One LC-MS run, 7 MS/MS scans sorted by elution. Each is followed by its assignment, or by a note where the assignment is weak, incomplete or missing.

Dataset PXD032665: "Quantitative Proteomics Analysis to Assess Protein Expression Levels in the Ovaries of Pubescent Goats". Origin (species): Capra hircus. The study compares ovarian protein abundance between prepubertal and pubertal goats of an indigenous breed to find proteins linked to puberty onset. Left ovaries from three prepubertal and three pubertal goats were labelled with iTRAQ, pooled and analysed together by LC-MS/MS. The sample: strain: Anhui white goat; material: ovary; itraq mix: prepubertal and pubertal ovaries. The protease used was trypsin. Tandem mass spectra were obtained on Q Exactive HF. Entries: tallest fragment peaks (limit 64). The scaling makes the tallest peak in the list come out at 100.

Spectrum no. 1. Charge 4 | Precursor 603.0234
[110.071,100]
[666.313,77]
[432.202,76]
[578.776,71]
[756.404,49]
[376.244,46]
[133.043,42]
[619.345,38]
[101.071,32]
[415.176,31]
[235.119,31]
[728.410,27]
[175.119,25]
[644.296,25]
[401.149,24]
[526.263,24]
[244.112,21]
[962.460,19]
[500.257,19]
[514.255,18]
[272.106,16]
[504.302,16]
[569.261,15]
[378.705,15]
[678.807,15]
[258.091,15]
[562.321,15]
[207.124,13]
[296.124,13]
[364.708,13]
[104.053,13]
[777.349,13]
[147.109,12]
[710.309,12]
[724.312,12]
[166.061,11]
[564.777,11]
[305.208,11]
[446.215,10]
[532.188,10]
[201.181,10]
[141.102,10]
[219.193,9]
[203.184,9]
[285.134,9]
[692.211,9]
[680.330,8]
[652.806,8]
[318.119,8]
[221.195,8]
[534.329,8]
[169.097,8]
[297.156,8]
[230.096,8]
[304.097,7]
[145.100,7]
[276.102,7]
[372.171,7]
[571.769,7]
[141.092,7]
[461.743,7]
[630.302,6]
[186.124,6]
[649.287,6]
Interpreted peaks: 175.119 y1; 432.202 y3; 569.261 y4; 285.134 y4^2; 666.313 y5; 962.460 y8; 376.244 b1; 562.321 b2; 619.345 b3; 756.404 b4; 378.705 b4^2; 514.255 b6^2; 578.776 b7^2; 644.296 b8^2; 724.312 b9^2; 318.119 y2-NH3; 415.176 y3-NH3; 649.287 y5-NH3; 777.349 y6-NH3; 534.329 a2; 728.410 a4; 141.102 internal PA-CO; 169.097 internal PA; 207.124 internal HP-CO; 230.096 internal C[Carbamidomethyl]P-CO; 235.119 internal HP; 244.112 internal PC[Propionamide]-CO; 258.091 internal C[Carbamidomethyl]P; 272.106 internal PC[Propionamide]; 276.102 internal C[Propionamide]E-CO; 297.156 internal PAQ; 304.097 internal C[Propionamide]E; 401.149 internal PC[Propionamide]E; 532.188 internal PC[Propionamide]EM; 101.071 immonium Q; 104.053 immonium M; 110.071 immonium H; 133.043 immonium C(cam)
Best match: [iTRAQ8plex]-AWGHPC[Propionamide]EMC[Carbamidomethyl]PAQPHPC[Carbamidomethyl]R
Confidence: 0.75

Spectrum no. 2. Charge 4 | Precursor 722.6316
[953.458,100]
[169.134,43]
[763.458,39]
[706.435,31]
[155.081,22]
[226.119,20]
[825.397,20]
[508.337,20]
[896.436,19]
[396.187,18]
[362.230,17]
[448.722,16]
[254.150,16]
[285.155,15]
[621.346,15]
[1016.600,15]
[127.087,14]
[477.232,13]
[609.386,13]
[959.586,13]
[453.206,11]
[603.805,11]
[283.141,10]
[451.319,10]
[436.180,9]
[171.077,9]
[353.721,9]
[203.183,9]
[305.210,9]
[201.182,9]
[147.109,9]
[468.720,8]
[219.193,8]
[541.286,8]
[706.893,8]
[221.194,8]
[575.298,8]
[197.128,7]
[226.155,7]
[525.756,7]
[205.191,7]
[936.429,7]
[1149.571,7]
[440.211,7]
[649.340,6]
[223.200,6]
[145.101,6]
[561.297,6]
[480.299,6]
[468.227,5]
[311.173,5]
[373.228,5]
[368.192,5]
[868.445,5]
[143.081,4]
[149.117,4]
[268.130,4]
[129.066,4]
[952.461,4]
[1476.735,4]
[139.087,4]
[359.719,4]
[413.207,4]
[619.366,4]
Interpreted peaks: none made
Best match: none found

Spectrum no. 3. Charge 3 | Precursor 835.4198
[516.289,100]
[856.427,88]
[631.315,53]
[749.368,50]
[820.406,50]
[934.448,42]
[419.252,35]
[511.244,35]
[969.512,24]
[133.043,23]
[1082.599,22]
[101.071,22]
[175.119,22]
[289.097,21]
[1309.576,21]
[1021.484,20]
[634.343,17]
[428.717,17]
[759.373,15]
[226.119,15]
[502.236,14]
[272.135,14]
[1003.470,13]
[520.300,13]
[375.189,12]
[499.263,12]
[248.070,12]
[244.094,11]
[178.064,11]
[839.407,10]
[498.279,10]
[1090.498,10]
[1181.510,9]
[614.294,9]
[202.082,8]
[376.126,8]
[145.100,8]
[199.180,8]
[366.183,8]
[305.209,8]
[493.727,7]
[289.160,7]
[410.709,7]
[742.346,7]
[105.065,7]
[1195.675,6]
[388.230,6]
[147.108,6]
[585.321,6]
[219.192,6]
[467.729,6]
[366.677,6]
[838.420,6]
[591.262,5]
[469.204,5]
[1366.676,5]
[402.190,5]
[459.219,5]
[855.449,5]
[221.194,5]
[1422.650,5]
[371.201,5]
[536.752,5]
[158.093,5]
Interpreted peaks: 175.119 y1; 289.160 y2; 388.230 y3; 516.289 y4; 631.315 y5; 759.373 y6; 856.427 y7; 428.717 y7^2; 969.512 y8; 1082.599 y9; 1195.675 y10; 419.252 b1; 520.300 b2; 634.343 b3; 749.368 b4; 820.406 b5; 934.448 b6; 1021.484 b7; 1181.510 b8; 1309.576 b9; 1422.650 b10; 158.093 y1-NH3; 272.135 y2-NH3; 371.201 y3-NH3; 498.279 y4-H2O; 499.263 y4-NH3; 614.294 y5-NH3; 742.346 y6-NH3; 839.407 y7-NH3; 1003.470 b7-H2O; 202.082 internal NS; 226.119 internal PQ; 244.094 internal QN[Deamidated]; 248.070 internal SC[Carbamidomethyl]; 289.097 internal C[Carbamidomethyl]Q; 376.126 internal SC[Carbamidomethyl]Q; 469.204 internal PQN[Deamidated]Q; 101.071 immonium Q; 133.043 immonium C(cam)
Best match: [iTRAQ8plex]-NTNDANSC[Carbamidomethyl]QIIIPQN[Deamidated]QVNR
Confidence: 0.99
Bond coverage: 18 of 18

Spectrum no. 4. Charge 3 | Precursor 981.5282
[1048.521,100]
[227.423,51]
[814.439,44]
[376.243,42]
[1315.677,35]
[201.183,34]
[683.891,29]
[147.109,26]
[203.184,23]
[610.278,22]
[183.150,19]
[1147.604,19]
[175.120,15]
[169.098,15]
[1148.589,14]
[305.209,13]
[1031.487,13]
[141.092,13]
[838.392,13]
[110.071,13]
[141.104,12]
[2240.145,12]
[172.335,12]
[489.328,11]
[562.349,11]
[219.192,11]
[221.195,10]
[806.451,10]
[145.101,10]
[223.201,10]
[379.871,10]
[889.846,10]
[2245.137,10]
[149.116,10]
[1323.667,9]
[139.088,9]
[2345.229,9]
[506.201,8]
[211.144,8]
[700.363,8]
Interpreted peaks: 175.120 y1; 610.278 y4; 838.392 y6; 1048.521 y8; 1147.604 y9; 1315.677 y11; 376.243 b1; 489.328 b2; 562.349 b5^2; 683.891 b7^2; 814.439 b9^2; 1031.487 y8-NH3; 141.104 internal PA-CO; 169.098 internal PA; 183.150 internal PL-CO; 211.144 internal PL; 700.363 internal PLVENF
Best match: [iTRAQ8plex]-ALSK[iTRAQ8plex]DQDFNPAVPLVENFC[Propionamide]R
Confidence: 0.70

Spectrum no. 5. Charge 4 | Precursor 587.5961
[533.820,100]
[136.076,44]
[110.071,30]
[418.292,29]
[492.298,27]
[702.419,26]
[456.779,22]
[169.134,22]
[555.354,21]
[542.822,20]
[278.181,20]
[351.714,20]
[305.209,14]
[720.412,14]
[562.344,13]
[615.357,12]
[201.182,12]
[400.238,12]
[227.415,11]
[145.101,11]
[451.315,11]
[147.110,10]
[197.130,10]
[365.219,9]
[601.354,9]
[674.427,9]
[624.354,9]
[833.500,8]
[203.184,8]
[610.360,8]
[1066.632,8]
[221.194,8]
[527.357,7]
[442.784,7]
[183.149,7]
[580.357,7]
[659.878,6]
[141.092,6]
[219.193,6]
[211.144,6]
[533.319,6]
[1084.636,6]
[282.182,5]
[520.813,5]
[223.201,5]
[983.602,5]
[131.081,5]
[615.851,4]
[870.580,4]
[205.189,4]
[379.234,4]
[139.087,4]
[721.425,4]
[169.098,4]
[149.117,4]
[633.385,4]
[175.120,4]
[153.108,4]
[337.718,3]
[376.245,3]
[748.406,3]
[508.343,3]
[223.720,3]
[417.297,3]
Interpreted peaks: 451.315 y1; 580.357 y2; 720.412 y4; 833.500 y5; 418.292 b1; 555.354 b2; 278.181 b2^2; 702.419 b3; 351.714 b3^2; 400.238 b4^2; 456.779 b5^2; 983.602 b6; 492.298 b6^2; 1084.636 b7; 542.822 b7^2; 624.354 b8^2; 659.878 b9^2; 562.344 y2-H2O; 633.385 y3-H2O; 1066.632 b7-H2O; 533.820 b7-H2O^2; 615.357 b8-H2O^2; 527.357 a2; 674.427 a3; 169.098 internal AP; 183.149 internal PL-CO; 211.144 internal PL; 379.234 internal PVIS[Dehydrated]; 110.071 immonium H; 136.076 immonium Y; 305.209 intact tag
Best match: [iTRAQ8plex]-IHFPLATYAPVIS[Dehydrated]AEK[iTRAQ8plex]
Confidence: 0.55
Runners-up: [iTRAQ8plex]-IHFPLATYAPVISAE[Dehydrated]K[iTRAQ8plex] [0.30]
The fragments leave the site open.

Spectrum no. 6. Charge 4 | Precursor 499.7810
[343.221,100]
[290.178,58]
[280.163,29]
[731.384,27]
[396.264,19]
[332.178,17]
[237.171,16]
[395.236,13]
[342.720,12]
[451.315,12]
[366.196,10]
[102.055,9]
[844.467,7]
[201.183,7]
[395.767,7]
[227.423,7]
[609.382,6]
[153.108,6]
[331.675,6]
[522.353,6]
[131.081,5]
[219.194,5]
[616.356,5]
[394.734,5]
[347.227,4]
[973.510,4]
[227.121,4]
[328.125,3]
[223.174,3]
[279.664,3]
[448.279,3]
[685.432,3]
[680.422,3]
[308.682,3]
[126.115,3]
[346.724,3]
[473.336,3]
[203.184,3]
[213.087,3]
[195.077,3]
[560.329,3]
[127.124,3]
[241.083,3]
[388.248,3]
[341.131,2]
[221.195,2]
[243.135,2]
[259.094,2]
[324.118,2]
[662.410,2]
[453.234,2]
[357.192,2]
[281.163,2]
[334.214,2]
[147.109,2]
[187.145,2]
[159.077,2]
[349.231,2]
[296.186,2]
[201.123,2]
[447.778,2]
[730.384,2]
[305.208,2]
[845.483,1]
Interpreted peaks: 451.315 y1; 522.353 y2; 609.382 y3; 680.422 y4; 447.778 y6^2; 388.248 b1; 616.356 b3; 731.384 b4; 844.467 b5; 973.510 b6; 662.410 y4-H2O; 473.336 a2; 102.055 immonium E; 305.208 intact tag
Best match: [iTRAQ8plex]-T[Dehydrated]IDDLEETLASAK[iTRAQ8plex]
Confidence: 0.80
Runners-up: [iTRAQ8plex]-TID[Dehydrated]DLEETLASAK[iTRAQ8plex] [0.10]
The fragments leave the site open.
Protein match: Tropomyosin alpha-4 chain (TPM2, A0A8C2P9W8)

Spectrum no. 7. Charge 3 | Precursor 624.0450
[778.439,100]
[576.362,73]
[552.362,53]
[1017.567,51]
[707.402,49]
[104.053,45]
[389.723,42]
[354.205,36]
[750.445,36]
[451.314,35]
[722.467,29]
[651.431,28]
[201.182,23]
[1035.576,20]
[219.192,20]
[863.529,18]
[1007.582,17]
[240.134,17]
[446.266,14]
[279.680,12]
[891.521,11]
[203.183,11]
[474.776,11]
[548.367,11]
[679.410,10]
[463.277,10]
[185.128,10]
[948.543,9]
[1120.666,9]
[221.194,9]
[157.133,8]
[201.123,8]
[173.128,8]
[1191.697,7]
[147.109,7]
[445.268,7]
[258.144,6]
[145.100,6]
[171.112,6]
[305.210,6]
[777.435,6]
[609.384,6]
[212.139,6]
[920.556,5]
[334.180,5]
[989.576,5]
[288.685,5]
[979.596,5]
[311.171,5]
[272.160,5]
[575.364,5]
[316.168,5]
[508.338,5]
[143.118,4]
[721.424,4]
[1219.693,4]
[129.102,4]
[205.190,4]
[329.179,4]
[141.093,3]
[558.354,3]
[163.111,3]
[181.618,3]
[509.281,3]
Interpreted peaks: none made
Best match: none found